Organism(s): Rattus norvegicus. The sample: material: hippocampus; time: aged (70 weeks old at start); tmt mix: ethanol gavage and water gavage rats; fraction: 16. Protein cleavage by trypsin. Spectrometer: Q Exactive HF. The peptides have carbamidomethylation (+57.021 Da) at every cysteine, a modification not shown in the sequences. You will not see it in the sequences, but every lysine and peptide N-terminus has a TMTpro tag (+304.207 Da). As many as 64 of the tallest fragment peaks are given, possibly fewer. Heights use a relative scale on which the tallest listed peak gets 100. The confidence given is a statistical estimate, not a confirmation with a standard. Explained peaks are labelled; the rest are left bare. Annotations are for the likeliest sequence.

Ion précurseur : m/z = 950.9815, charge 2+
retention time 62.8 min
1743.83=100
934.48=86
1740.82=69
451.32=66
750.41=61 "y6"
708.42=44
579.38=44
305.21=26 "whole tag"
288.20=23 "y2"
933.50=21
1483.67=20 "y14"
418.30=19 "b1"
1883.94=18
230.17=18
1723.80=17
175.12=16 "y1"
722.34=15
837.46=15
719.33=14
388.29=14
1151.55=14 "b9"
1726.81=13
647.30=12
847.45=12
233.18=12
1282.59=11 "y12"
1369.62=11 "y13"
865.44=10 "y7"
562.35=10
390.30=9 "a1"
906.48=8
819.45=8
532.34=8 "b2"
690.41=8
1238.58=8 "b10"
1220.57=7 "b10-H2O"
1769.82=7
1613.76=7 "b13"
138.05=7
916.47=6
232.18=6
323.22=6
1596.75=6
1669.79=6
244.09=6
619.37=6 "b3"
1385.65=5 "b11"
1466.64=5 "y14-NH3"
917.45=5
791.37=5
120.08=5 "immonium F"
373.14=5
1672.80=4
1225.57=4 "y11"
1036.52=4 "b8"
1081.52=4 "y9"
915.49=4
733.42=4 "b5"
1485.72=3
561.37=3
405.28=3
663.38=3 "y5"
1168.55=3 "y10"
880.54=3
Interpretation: LNSGGSSEDSFVEIR
Chance of being right: 0.99
Other contenders: none
Modified residues: only the fixed ones | Precursor error: -0.8 ppm | Precursor neutral mass: 1899.948 Da | Residues whose order the peaks leave open: S7-E8, V12-E13